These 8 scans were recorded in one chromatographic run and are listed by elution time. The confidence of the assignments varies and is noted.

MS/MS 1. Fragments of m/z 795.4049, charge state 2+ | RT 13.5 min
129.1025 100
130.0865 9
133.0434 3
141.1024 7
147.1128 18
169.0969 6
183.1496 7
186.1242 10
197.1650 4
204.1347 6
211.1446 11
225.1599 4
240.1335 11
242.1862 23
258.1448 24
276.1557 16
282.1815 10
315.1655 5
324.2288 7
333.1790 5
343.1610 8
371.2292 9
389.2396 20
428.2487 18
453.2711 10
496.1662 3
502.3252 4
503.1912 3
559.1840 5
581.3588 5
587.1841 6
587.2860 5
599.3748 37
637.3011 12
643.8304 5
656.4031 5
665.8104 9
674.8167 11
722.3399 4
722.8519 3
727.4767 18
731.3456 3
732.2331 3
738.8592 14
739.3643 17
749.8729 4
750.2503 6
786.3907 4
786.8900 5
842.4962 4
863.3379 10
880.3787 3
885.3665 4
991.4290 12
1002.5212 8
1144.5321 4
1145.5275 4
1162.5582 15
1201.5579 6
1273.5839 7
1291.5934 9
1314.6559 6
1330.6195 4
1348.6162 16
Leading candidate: LKE(+57.02)C(+57.02)C(+57.02)DKPLLEK
Assignment confidence: 75%
Peak identities:
129.1025 100 y_1-H2O
130.0865 9 y_1-NH3
133.0434 3 imm C(cam)
141.1024 7 unassigned
147.1128 18 y_1
169.0969 6 unassigned
183.1496 7 internal-PL-CO
186.1242 10 unassigned
197.1650 4 unassigned
204.1347 6 unassigned
211.1446 11 internal-PL
225.1599 4 b_2-NH3
240.1335 11 unassigned
242.1862 23 b_2
258.1448 24 y_2-H2O
276.1557 16 y_2
282.1815 10 unassigned
315.1655 5 internal-KE(+57.02)
324.2288 7 internal-PLL
333.1790 5 unassigned
343.1610 8 unassigned
371.2292 9 y_3-H2O
389.2396 20 y_3
428.2487 18 b_3
453.2711 10 internal-PLLE
496.1662 3 unassigned
502.3252 4 y_4
503.1912 3 unassigned
559.1840 5 unassigned
581.3588 5 y_5-H2O
587.1841 6 unassigned
587.2860 5 unassigned
599.3748 37 y_5
637.3011 12 unassigned
643.8304 5 unassigned
656.4031 5 unassigned
665.8104 9 y_10-H2O^2
674.8167 11 y_10^2
722.3399 4 b_11^2
722.8519 3 unassigned
727.4767 18 y_6
731.3456 3 unassigned
732.2331 3 unassigned
738.8592 14 y_11^2
739.3643 17 y_11^2 iso1
749.8729 4 unassigned
750.2503 6 unassigned
786.3907 4 prec-H2O^2
786.8900 5 prec-NH3^2
842.4962 4 y_7
863.3379 10 b_6
880.3787 3 unassigned
885.3665 4 unassigned
991.4290 12 b_7
1002.5212 8 y_8
1144.5321 4 y_9-H2O
1145.5275 4 y_9-NH3
1162.5582 15 y_9
1201.5579 6 b_9
1273.5839 7 unassigned
1291.5934 9 unassigned
1314.6559 6 b_10
1330.6195 4 y_10-H2O
1348.6162 16 y_10

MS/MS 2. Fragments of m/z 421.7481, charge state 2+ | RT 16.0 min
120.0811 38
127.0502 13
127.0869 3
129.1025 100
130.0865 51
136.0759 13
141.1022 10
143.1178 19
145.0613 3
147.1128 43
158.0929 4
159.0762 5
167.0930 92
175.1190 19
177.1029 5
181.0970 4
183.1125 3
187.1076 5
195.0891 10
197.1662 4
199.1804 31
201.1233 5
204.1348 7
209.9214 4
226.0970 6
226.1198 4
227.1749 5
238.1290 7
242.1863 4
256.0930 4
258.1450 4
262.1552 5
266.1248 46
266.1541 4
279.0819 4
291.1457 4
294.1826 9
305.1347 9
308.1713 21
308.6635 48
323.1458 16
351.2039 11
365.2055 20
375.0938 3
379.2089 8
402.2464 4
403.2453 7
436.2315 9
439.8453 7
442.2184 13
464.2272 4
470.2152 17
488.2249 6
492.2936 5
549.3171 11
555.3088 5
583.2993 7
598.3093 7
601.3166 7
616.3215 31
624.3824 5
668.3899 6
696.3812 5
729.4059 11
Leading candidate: LLH(+57.02)AGFK
Assignment confidence: 60%
Peak identities:
120.0811 38 imm F
127.0502 13 unassigned
127.0869 3 unassigned
129.1025 100 y_1-H2O
130.0865 51 y_1-NH3
136.0759 13 unassigned
141.1022 10 unassigned
143.1178 19 unassigned
145.0613 3 unassigned
147.1128 43 y_1
158.0929 4 unassigned
159.0762 5 unassigned
167.0930 92 unassigned
175.1190 19 unassigned
177.1029 5 unassigned
181.0970 4 unassigned
183.1125 3 unassigned
187.1076 5 unassigned
195.0891 10 unassigned
197.1662 4 unassigned
199.1804 31 a_2
201.1233 5 unassigned
204.1348 7 unassigned
209.9214 4 unassigned
226.0970 6 unassigned
226.1198 4 unassigned
227.1749 5 b_2
238.1290 7 unassigned
242.1863 4 unassigned
256.0930 4 unassigned
258.1450 4 unassigned
262.1552 5 unassigned
266.1248 46 unassigned
266.1541 4 b_5-H2O^2
279.0819 4 unassigned
291.1457 4 unassigned
294.1826 9 y_2
305.1347 9 unassigned
308.1713 21 unassigned
308.6635 48 y_5^2
323.1458 16 internal-H(+57.02)AG
351.2039 11 y_3
365.2055 20 y_6^2
375.0938 3 unassigned
379.2089 8 internal-LH(+57.02)A
402.2464 4 unassigned
403.2453 7 b_3-H2O
436.2315 9 internal-LH(+57.02)AG
439.8453 7 unassigned
442.2184 13 unassigned
464.2272 4 unassigned
470.2152 17 internal-H(+57.02)AGF
488.2249 6 unassigned
492.2936 5 b_4
549.3171 11 b_5
555.3088 5 unassigned
583.2993 7 unassigned
598.3093 7 unassigned
601.3166 7 unassigned
616.3215 31 y_5
624.3824 5 unassigned
668.3899 6 a_6
696.3812 5 b_6
729.4059 11 y_6

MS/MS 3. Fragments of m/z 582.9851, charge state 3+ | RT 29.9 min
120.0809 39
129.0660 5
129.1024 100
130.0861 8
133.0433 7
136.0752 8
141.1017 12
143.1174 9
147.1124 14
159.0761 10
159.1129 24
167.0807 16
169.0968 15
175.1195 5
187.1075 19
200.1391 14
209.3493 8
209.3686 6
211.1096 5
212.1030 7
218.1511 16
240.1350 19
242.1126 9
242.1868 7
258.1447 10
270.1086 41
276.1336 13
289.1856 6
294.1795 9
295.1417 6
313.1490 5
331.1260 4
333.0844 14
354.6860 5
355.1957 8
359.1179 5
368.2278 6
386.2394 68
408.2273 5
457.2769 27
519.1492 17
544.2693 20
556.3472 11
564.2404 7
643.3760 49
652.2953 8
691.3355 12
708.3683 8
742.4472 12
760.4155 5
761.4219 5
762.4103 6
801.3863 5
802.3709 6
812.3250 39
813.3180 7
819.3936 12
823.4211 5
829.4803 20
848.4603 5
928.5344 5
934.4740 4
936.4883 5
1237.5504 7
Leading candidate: (+57.02)-KTEQFQVSVSVAPAAK
Assignment confidence: 55%
Also possible: KTE(+57.02)QFQVSVSVAPAAK 15%
Peak identities, assuming the first:
120.0809 39 imm F
129.0660 5 unassigned
129.1024 100 y_1-H2O
130.0861 8 y_1-NH3
133.0433 7 unassigned
136.0752 8 unassigned
141.1017 12 unassigned
143.1174 9 unassigned
147.1124 14 y_1
159.0761 10 unassigned
159.1129 24 unassigned
167.0807 16 unassigned
169.0968 15 unassigned
175.1195 5 unassigned
187.1075 19 unassigned
200.1391 14 y_2-H2O
209.3493 8 unassigned
209.3686 6 unassigned
211.1096 5 unassigned
212.1030 7 unassigned
218.1511 16 y_2
240.1350 19 internal-APA
242.1126 9 unassigned
242.1868 7 unassigned
258.1447 10 internal-SVA
270.1086 41 unassigned
276.1336 13 unassigned
289.1856 6 y_3
294.1795 9 unassigned
295.1417 6 unassigned
313.1490 5 unassigned
331.1260 4 unassigned
333.0844 14 unassigned
354.6860 5 unassigned
355.1957 8 internal-SVAP
359.1179 5 unassigned
368.2278 6 y_4-H2O
386.2394 68 y_4
408.2273 5 unassigned
457.2769 27 y_5
519.1492 17 unassigned
544.2693 20 b_4
556.3472 11 y_6
564.2404 7 unassigned
643.3760 49 y_7
652.2953 8 unassigned
691.3355 12 b_5
708.3683 8 unassigned
742.4472 12 y_8
760.4155 5 unassigned
761.4219 5 unassigned
762.4103 6 unassigned
801.3863 5 b_6-H2O
802.3709 6 b_6-NH3
812.3250 39 unassigned
813.3180 7 unassigned
819.3936 12 b_6
823.4211 5 unassigned
829.4803 20 y_9
848.4603 5 unassigned
928.5344 5 y_10
934.4740 4 unassigned
936.4883 5 unassigned
1237.5504 7 unassigned

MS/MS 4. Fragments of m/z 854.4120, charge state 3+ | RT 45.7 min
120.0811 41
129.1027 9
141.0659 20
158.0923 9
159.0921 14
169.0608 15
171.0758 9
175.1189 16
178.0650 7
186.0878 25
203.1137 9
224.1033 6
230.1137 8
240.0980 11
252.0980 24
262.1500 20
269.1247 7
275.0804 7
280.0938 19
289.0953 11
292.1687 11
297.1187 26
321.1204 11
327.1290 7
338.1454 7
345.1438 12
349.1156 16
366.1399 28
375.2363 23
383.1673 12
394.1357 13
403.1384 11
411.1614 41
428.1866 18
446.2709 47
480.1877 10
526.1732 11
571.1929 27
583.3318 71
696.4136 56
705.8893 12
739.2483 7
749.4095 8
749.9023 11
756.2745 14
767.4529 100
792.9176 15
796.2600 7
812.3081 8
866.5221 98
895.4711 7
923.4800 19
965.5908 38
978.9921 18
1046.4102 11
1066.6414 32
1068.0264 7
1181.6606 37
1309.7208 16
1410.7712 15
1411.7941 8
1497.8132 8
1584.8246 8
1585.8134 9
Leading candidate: (+57.02)-QQNC(+57.02)QGGFSSTQDTVVALHALSR
Assignment confidence: 75%
Peak identities:
120.0811 41 imm F
129.1027 9 unassigned
141.0659 20 unassigned
158.0923 9 a_1
159.0921 14 unassigned
169.0608 15 unassigned
171.0758 9 unassigned
175.1189 16 y_1
178.0650 7 unassigned
186.0878 25 b_1
203.1137 9 unassigned
224.1033 6 unassigned
230.1137 8 internal-TQ
240.0980 11 unassigned
252.0980 24 unassigned
262.1500 20 y_2
269.1247 7 unassigned
275.0804 7 internal-NC(+57.02)
280.0938 19 unassigned
289.0953 11 internal-C(+57.02)Q
292.1687 11 y_5^2
297.1187 26 b_2-NH3
321.1204 11 unassigned
327.1290 7 internal-TQD-H2O
338.1454 7 unassigned
345.1438 12 internal-TQD
349.1156 16 unassigned
366.1399 28 unassigned
375.2363 23 y_3
383.1673 12 unassigned
394.1357 13 unassigned
403.1384 11 internal-QNC(+57.02)
411.1614 41 b_3-NH3
428.1866 18 b_3
446.2709 47 y_4
480.1877 10 unassigned
526.1732 11 unassigned
571.1929 27 b_4-NH3
583.3318 71 y_5
696.4136 56 y_6
705.8893 12 y_13^2
739.2483 7 unassigned
749.4095 8 y_14^2
749.9023 11 unassigned
756.2745 14 b_6-NH3
767.4529 100 y_7
792.9176 15 y_15^2
796.2600 7 unassigned
812.3081 8 b_7-H2O
866.5221 98 y_8
895.4711 7 unassigned
923.4800 19 y_18^2
965.5908 38 y_9
978.9921 18 y_19-NH3^2
1046.4102 11 b_9-H2O
1066.6414 32 y_10
1068.0264 7 unassigned
1181.6606 37 y_11
1309.7208 16 y_12
1410.7712 15 y_13
1411.7941 8 unassigned
1497.8132 8 y_14
1584.8246 8 y_15
1585.8134 9 unassigned

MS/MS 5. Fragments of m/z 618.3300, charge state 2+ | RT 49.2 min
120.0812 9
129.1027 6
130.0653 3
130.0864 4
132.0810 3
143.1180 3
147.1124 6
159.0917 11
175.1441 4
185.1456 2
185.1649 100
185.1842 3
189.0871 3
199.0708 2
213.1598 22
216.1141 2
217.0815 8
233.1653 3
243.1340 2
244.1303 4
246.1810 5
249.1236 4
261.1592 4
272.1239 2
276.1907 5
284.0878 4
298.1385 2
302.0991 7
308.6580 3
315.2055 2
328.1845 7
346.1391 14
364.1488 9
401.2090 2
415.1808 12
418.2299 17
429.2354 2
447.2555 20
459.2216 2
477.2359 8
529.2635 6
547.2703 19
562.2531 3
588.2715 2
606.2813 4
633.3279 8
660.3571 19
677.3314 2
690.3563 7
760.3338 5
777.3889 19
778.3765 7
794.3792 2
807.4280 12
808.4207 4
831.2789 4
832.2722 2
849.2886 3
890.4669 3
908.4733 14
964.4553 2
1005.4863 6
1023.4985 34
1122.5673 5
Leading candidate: LVDTFLED(+57.02)VK
Assignment confidence: 75%
Peak identities:
120.0812 9 imm F
129.1027 6 y_1-H2O
130.0653 3 unassigned
130.0864 4 y_1-NH3
132.0810 3 unassigned
143.1180 3 unassigned
147.1124 6 y_1
159.0917 11 unassigned
175.1441 4 unassigned
185.1456 2 unassigned
185.1649 100 a_2
185.1842 3 unassigned
189.0871 3 internal-DT-CO
199.0708 2 internal-DT-H2O
213.1598 22 b_2
216.1141 2 unassigned
217.0815 8 internal-DT
233.1653 3 internal-FL-CO
243.1340 2 internal-LE
244.1303 4 internal-D(+57.02)V-CO
246.1810 5 y_2
249.1236 4 internal-TF
261.1592 4 internal-FL
272.1239 2 internal-D(+57.02)V
276.1907 5 unassigned
284.0878 4 internal-ED(+57.02)-H2O
298.1385 2 unassigned
302.0991 7 internal-ED(+57.02)
308.6580 3 unassigned
315.2055 2 unassigned
328.1845 7 b_3
346.1391 14 internal-DTF-H2O
364.1488 9 internal-DTF
401.2090 2 unassigned
415.1808 12 internal-LED(+57.02)
418.2299 17 y_3
429.2354 2 b_4
447.2555 20 unassigned
459.2216 2 unassigned
477.2359 8 internal-DTFL
529.2635 6 y_4-H2O
547.2703 19 y_4
562.2531 3 internal-FLED(+57.02)
588.2715 2 unassigned
606.2813 4 unassigned
633.3279 8 unassigned
660.3571 19 y_5
677.3314 2 unassigned
690.3563 7 unassigned
760.3338 5 unassigned
777.3889 19 unassigned
778.3765 7 unassigned
794.3792 2 unassigned
807.4280 12 y_6
808.4207 4 unassigned
831.2789 4 unassigned
832.2722 2 unassigned
849.2886 3 unassigned
890.4669 3 y_7-H2O
908.4733 14 y_7
964.4553 2 unassigned
1005.4863 6 y_8-H2O
1023.4985 34 y_8
1122.5673 5 y_9

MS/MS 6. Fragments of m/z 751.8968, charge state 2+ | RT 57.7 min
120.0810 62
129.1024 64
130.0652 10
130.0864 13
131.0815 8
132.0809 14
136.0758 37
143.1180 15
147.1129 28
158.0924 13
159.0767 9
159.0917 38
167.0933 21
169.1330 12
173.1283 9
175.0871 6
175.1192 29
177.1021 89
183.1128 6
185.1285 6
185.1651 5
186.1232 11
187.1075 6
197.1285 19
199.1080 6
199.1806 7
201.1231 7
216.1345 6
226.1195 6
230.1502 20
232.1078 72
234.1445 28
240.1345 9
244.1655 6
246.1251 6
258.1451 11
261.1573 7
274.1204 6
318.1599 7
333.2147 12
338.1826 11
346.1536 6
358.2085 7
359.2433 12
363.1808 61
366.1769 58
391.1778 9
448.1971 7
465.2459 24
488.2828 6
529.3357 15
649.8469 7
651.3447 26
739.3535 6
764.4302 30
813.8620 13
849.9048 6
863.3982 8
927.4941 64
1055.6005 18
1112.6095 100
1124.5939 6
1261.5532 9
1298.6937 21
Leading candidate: (+57.02)-FWGKYLYEIAR
Assignment confidence: 85%
PTMs: carbamidomethylation on the N-terminus
Precursor error: +4.8 ppm
Order not fixed by the main ion series: I9-A10
Peak identities:
120.0810 62 imm F
129.1024 64 unassigned
130.0652 10 unassigned
130.0864 13 unassigned
131.0815 8 unassigned
132.0809 14 unassigned
136.0758 37 imm Y
143.1180 15 unassigned
147.1129 28 unassigned
158.0924 13 y_1-NH3
159.0767 9 unassigned
159.0917 38 imm W
167.0933 21 unassigned
169.1330 12 unassigned
173.1283 9 unassigned
175.0871 6 unassigned
175.1192 29 y_1
177.1021 89 a_1
183.1128 6 unassigned
185.1285 6 internal-IA
185.1651 5 unassigned
186.1232 11 internal-GK
187.1075 6 unassigned
197.1285 19 unassigned
199.1080 6 unassigned
199.1806 7 unassigned
201.1231 7 unassigned
216.1345 6 unassigned
226.1195 6 unassigned
230.1502 20 unassigned
232.1078 72 unassigned
234.1445 28 unassigned
240.1345 9 unassigned
244.1655 6 unassigned
246.1251 6 unassigned
258.1451 11 unassigned
261.1573 7 unassigned
274.1204 6 unassigned
318.1599 7 unassigned
333.2147 12 unassigned
338.1826 11 unassigned
346.1536 6 unassigned
358.2085 7 unassigned
359.2433 12 y_3
363.1808 61 a_2
366.1769 58 unassigned
391.1778 9 b_2
448.1971 7 b_3
465.2459 24 unassigned
488.2828 6 y_4
529.3357 15 unassigned
649.8469 7 y_10^2
651.3447 26 y_5
739.3535 6 b_5
764.4302 30 y_6
813.8620 13 unassigned
849.9048 6 unassigned
863.3982 8 unassigned
927.4941 64 y_7
1055.6005 18 y_8
1112.6095 100 y_9
1124.5939 6 unassigned
1261.5532 9 unassigned
1298.6937 21 y_10

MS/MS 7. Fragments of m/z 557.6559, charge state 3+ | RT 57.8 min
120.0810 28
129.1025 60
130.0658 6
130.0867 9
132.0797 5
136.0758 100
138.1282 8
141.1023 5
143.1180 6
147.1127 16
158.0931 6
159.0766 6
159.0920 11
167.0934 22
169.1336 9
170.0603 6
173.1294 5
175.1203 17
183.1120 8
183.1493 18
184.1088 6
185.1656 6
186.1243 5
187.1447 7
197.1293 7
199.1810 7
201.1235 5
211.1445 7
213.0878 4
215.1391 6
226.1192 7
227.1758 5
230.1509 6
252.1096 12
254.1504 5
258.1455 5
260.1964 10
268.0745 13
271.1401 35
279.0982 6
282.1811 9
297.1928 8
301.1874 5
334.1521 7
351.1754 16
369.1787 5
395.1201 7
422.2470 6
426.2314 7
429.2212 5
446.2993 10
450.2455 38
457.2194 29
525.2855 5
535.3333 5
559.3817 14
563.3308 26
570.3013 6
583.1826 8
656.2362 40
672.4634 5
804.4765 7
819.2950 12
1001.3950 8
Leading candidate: (+57.02)-HGVVLYDGTILSVIK
Assignment confidence: 55%
Also possible: H(+57.02)GVVLYDGTILSVIK 15%
Peak identities, assuming the first:
120.0810 28 unassigned
129.1025 60 y_1-H2O
130.0658 6 unassigned
130.0867 9 y_1-NH3
132.0797 5 unassigned
136.0758 100 imm Y
138.1282 8 unassigned
141.1023 5 unassigned
143.1180 6 unassigned
147.1127 16 y_1
158.0931 6 unassigned
159.0766 6 unassigned
159.0920 11 unassigned
167.0934 22 a_1
169.1336 9 unassigned
170.0603 6 unassigned
173.1294 5 unassigned
175.1203 17 unassigned
183.1120 8 unassigned
183.1493 18 unassigned
184.1088 6 unassigned
185.1656 6 unassigned
186.1243 5 unassigned
187.1447 7 unassigned
197.1293 7 unassigned
199.1810 7 unassigned
201.1235 5 unassigned
211.1445 7 unassigned
213.0878 4 unassigned
215.1391 6 y_4-NH3^2
226.1192 7 unassigned
227.1758 5 unassigned
230.1509 6 unassigned
252.1096 12 b_2
254.1504 5 unassigned
258.1455 5 unassigned
260.1964 10 y_2
268.0745 13 unassigned
271.1401 35 unassigned
279.0982 6 unassigned
282.1811 9 unassigned
297.1928 8 unassigned
301.1874 5 unassigned
334.1521 7 unassigned
351.1754 16 b_3
369.1787 5 unassigned
395.1201 7 unassigned
422.2470 6 unassigned
426.2314 7 unassigned
429.2212 5 unassigned
446.2993 10 y_4
450.2455 38 b_4
457.2194 29 unassigned
525.2855 5 unassigned
535.3333 5 a_5
559.3817 14 y_5
563.3308 26 b_5
570.3013 6 unassigned
583.1826 8 unassigned
656.2362 40 unassigned
672.4634 5 y_6
804.4765 7 unassigned
819.2950 12 unassigned
1001.3950 8 unassigned

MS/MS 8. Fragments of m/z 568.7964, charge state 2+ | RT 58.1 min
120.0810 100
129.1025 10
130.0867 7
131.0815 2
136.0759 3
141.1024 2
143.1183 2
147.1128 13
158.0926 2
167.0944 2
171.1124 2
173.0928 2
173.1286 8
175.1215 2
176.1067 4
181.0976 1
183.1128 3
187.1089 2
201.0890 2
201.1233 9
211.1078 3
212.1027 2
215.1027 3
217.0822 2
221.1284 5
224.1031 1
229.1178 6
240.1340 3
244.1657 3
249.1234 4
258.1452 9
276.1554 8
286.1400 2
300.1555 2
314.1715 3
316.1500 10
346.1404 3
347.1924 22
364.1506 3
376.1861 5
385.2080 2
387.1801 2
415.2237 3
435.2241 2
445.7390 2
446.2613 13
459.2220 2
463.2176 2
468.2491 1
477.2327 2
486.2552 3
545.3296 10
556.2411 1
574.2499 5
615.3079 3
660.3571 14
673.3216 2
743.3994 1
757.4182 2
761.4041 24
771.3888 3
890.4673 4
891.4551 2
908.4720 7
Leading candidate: (+27.99)-SLFTDVVAEK
Assignment confidence: 85%
PTMs: formylation on the N-terminus
Precursor error: +1.9 ppm
Order not fixed by the main ion series: S1-L2
Peak identities:
120.0810 100 imm F
129.1025 10 y_1-H2O
130.0867 7 y_1-NH3
131.0815 2 unassigned
136.0759 3 unassigned
141.1024 2 unassigned
143.1183 2 internal-VA-CO
147.1128 13 y_1
158.0926 2 unassigned
167.0944 2 unassigned
171.1124 2 internal-VA
173.0928 2 internal-AE-CO
173.1286 8 unassigned
175.1215 2 unassigned
176.1067 4 unassigned
181.0976 1 unassigned
183.1128 3 unassigned
187.1089 2 internal-DV-CO
201.0890 2 internal-AE
201.1233 9 a_2
211.1078 3 b_2-H2O
212.1027 2 unassigned
215.1027 3 internal-DV
217.0822 2 internal-TD
221.1284 5 internal-FT-CO
224.1031 1 unassigned
229.1178 6 b_2
240.1340 3 unassigned
244.1657 3 unassigned
249.1234 4 internal-FT
258.1452 9 y_2-H2O
276.1554 8 y_2
286.1400 2 unassigned
300.1555 2 internal-VAE
314.1715 3 internal-DVV
316.1500 10 internal-TDV
346.1404 3 internal-FTD-H2O
347.1924 22 y_3
364.1506 3 internal-FTD
376.1861 5 b_3
385.2080 2 internal-DVVA
387.1801 2 unassigned
415.2237 3 unassigned
435.2241 2 unassigned
445.7390 2 y_8-H2O^2
446.2613 13 y_4
459.2220 2 b_4-H2O
463.2176 2 internal-FTDV
468.2491 1 unassigned
477.2327 2 b_4
486.2552 3 unassigned
545.3296 10 y_5
556.2411 1 unassigned
574.2499 5 b_5-H2O
615.3079 3 unassigned
660.3571 14 y_6
673.3216 2 b_6-H2O
743.3994 1 y_7-H2O
757.4182 2 unassigned
761.4041 24 y_7
771.3888 3 unassigned
890.4673 4 y_8-H2O
891.4551 2 unassigned
908.4720 7 y_8

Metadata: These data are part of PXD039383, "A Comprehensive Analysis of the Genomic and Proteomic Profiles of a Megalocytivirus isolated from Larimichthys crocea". Biological source: Megalocytivirus sp. Sample conditions: strain: FD201807; material: supernatant of virus-infected cells; genome: OQ475017. Protein cleavage by trypsin. Instrument: Q Exactive HF; fragmentation: HCD.